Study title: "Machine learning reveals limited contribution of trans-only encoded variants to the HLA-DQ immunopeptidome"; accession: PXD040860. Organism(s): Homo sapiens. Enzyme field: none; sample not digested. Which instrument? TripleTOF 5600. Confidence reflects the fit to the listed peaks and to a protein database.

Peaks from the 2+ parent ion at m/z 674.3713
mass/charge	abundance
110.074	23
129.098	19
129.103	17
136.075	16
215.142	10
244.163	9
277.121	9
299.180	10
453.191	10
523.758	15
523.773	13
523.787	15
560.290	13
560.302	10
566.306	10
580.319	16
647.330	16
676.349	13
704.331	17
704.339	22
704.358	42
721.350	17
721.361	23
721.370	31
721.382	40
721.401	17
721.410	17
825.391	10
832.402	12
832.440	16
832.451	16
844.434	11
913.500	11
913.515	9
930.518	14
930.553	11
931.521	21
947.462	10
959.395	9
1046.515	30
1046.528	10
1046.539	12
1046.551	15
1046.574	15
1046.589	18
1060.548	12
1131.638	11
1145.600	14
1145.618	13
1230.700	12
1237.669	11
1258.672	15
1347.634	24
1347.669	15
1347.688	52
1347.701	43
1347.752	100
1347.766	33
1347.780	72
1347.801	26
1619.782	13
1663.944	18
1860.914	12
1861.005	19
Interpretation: RAAFNSGKVDIVA (confidence 90%)
Mods: none | Elemental formula: C59H98N18O18 | Theoretical neutral mass: 1346.7306 Da | Error: -1.9 ppm | Bonds covered: 9 of 12 | From protein: Glyceraldehyde-3-phosphate dehydrogenase (GAPDH, P04406) | Protein positions: 20-32 | Organism: Homo sapiens | Neutral mass: 1346.728 Da
Assigned peaks: b7 704.339, b9 931.521, b6 647.330, b8 832.440, b11^2+ 580.319, b12 1258.672, b5 560.290, a7 676.349, b10^2+ 523.773, a12 1230.700, b10 1046.539, b9-H2O 913.500, b3 299.180